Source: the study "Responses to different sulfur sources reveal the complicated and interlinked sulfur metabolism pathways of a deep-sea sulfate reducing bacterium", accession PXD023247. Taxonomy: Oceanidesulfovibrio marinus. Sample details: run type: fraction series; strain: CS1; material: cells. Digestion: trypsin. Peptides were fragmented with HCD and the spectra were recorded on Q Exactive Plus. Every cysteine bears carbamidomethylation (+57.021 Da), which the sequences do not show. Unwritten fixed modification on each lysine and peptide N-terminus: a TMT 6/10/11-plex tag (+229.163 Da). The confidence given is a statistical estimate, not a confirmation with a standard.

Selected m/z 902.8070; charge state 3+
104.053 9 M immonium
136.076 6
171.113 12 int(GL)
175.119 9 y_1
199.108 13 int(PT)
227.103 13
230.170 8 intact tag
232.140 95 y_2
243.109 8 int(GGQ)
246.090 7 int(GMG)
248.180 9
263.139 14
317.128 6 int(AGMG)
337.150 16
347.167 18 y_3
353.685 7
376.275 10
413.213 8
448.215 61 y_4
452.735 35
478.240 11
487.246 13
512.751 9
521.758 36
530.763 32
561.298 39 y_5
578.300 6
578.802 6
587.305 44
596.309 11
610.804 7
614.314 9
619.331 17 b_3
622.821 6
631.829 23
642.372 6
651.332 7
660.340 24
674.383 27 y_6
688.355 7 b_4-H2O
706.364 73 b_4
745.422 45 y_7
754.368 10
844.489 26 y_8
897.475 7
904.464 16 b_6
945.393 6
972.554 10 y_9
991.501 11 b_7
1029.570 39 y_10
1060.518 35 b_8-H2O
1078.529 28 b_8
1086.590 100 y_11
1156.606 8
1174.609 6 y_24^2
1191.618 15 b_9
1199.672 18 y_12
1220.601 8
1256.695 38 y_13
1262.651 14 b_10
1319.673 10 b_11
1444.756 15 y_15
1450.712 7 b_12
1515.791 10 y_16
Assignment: EM(+15.99)LSPTSSIAGMGLGGQVALITDGR 99%
Mods: oxidation on M2
Formula: C111[13C]4H197N30[15N]O39S2
Calculated monoisotopic mass: 2705.3931 Da
Cleavages seen: 22 of 24
Source protein: Dihydroxy-acid dehydratase (ilvD, A0A6P1ZKK4)
Order not shown by the fragments: M2-L3, P5-T6